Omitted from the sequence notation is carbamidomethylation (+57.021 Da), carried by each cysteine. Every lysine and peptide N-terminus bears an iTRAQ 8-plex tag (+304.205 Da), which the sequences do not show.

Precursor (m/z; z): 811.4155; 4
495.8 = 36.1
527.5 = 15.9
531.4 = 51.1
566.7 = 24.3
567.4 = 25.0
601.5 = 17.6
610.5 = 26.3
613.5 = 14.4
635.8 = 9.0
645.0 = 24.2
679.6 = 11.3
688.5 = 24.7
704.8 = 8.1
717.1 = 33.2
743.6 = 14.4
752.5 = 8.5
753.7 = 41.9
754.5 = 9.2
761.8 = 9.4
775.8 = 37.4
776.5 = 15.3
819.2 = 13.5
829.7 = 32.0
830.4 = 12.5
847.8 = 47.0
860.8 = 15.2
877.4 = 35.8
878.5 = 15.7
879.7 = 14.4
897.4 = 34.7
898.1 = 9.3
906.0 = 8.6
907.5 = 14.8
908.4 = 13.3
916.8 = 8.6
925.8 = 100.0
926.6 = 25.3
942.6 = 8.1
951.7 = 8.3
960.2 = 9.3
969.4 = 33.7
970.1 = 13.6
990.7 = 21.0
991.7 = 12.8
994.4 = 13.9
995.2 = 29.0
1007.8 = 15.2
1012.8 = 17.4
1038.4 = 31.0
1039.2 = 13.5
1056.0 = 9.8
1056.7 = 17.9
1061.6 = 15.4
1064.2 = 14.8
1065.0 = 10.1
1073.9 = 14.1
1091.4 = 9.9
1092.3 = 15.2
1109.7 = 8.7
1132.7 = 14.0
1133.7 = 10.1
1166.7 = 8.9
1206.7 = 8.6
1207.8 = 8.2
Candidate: SEIGGELAASSSGVSTPGSVGHDIITEQPR
ID confidence: 0.90
Mods: only the fixed ones | Formula: C129[13C]7H224N39[15N]O51 | Calculated monoisotopic mass: 3241.6369 Da | Bonds covered: 10 of 29 | From protein: Huntingtin (Htt, P51111) | Location: 442-471 | Precursor neutral mass: 3241.633 Da | Order taken from the database: S1-E6, L7-A8, P17-R30
Fragment annotation:
y18^2 925.8
y16^2 847.8
y14^2 753.7
b6 877.4
y17^2 897.4
y19^2 969.4
y20^2 1012.8
b6+i 878.5
b8 1061.6
b9 1132.7
b15^2 819.2
b9+i 1133.7
y21^2 1056.0

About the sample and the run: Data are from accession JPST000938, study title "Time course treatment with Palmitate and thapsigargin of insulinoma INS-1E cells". The analysed material came from Rattus rattus. Sample conditions: material: INS-1E insulinoma cells; strain: INS-1E. Protein cleavage by trypsin. These are CID spectra acquired on LTQ Orbitrap Velos. Expect fragment mass errors of up to 0.5 m/z.